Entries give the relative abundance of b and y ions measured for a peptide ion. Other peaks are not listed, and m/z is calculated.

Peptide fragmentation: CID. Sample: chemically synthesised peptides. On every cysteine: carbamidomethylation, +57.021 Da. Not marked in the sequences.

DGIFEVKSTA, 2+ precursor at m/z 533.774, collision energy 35
191.103 1 y2
278.135 2 y3
286.140 29 b3
317.674 2 y6++
391.208 7 y7++
406.230 19 y4
433.208 11 b4
447.750 8 y8++
476.261 5 y9++
489.251 15 b9++
505.298 21 y5
562.251 11 b5
634.341 30 y6
661.319 19 b6
781.409 100 y7
789.414 5 b7
876.446 4 b8
977.494 5 b9

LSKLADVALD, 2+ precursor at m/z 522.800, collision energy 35
201.123 3 b2
247.129 14 y2
314.687 1 b6++
318.166 8 y3
329.218 6 b3
364.221 2 b7++
399.740 20 b8++
417.234 7 y4
422.742 3 y8++
442.302 42 b4
456.282 100 b9++
466.258 12 y9++
513.340 60 b5
532.261 5 y5
603.298 3 y6
628.366 12 b6
716.383 21 y7
727.435 27 b7
798.472 50 b8
844.477 8 y8
911.556 11 b9
931.509 2 y9

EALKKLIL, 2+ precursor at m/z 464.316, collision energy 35
201.087 32 b2
245.186 15 y2
314.171 6 b3
342.226 6 b6++
364.276 79 y6++
398.768 100 b7++
399.794 18 y7++
442.266 15 b4
486.365 15 y4
570.361 6 b5
614.460 26 y5
683.445 21 b6
727.544 29 y6
796.529 21 b7

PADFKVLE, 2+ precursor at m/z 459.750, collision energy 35
148.060 14 y1
169.097 29 b2
244.658 4 y4++
261.145 31 y2
284.124 23 b3
318.192 2 y5++
329.682 6 b6++
360.213 10 y3
375.705 2 y6++
386.224 77 b7++
411.224 6 y7++
431.193 26 b4
488.308 10 y4
559.287 22 b5
635.376 31 y5
658.356 26 b6
750.403 100 y6
771.440 36 b7
821.440 47 y7

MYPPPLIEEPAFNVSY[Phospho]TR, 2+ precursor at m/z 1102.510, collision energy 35
812.438 1 b7
858.406 1 y14++
906.932 2 y15++
955.458 100 y16++
1070.523 2 b9
1134.498 3 y9

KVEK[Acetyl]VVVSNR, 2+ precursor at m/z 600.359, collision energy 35
175.119 21 y1
228.171 27 b2
287.669 29 y5++
289.162 6 y2
313.697 1 b5++
337.203 3 y6++
357.213 41 b3
363.231 3 b6++
376.194 32 y3
412.766 87 b7++
456.282 14 b8++
475.262 34 y4
486.777 45 y8++
513.303 10 b9++
527.319 50 b4
536.311 33 y9++
574.331 42 y5
626.387 55 b5
673.399 25 y6
725.456 69 b6
824.524 100 b7
843.505 22 y7
911.556 31 b8
972.547 63 y8
1025.599 7 b9
1071.616 32 y9

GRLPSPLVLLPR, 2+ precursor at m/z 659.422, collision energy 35
214.130 16 b2
272.172 11 y2
327.214 9 b3
361.221 2 b7++
385.256 6 y3
404.276 13 y7++
410.756 11 b8++
424.267 1 b4
447.792 2 y8++
467.298 14 b9++
496.319 6 y9++
498.340 14 y4
511.299 6 b5
523.840 5 b10++
552.861 10 y10++
572.366 1 b11++
597.408 13 y5
608.352 2 b6
630.911 16 y11++
710.492 4 y6
721.436 7 b7
807.545 37 y7
820.504 15 b8
894.577 10 y8
933.588 24 b9
991.630 100 y9
1046.672 52 b10
1104.714 55 y10
1143.725 9 b11

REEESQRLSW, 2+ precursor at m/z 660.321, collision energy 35
205.097 7 y1
286.151 12 b2
292.129 18 y2
415.194 28 b3
458.218 61 b7++
514.760 16 b8++
544.236 76 b4
558.276 100 b9++
561.314 4 y4
631.268 21 b5
689.373 5 y5
759.327 18 b6
776.405 65 y6
905.448 35 y7
1034.490 20 y8
1163.533 18 y9

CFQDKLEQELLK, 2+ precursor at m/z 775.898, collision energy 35
260.197 15 y2
308.106 20 b2
373.281 20 y3
436.165 30 b3
436.758 5 y7++
461.210 2 b7++
500.806 15 y8++
502.324 20 y4
525.240 12 b8++
551.192 50 b4
558.319 5 y9++
589.761 60 b9++
622.348 32 y10++
630.382 43 y5
646.303 40 b10++
679.287 18 b5
695.882 12 y11++
702.845 8 b11++
759.425 77 y6
792.371 22 b6
872.509 90 y7
921.413 43 b7
1000.604 100 y8
1049.472 15 b8
1115.631 62 y9
1178.515 38 b9
1243.689 27 y10
1291.599 45 b10
1404.683 35 b11

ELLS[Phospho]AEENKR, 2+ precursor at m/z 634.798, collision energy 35
243.134 10 b2
303.214 20 y2
338.175 7 y5++
356.218 12 b3
373.693 12 y6++
417.257 28 y3
457.192 100 y7++
513.734 36 y8++
523.216 4 b4
546.299 41 y4
547.742 17 b9++
570.276 21 y9++
594.253 14 b5
675.342 33 y5
723.296 2 b6
746.379 52 y6
852.339 4 b7
913.378 7 y7
966.382 1 b8
1026.462 9 y8
1094.477 10 b9
1139.546 2 y9

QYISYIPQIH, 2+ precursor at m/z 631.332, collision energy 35
269.161 1 y2
292.129 13 b2
397.219 1 y3
405.213 13 b3
429.229 2 y7++
485.771 3 y8++
492.245 4 b4
494.272 100 y4
567.303 11 y9++
607.356 47 y5
655.309 4 b5
768.393 19 b6
770.420 11 y6
857.452 25 y7
970.536 14 y8
1106.588 2 b9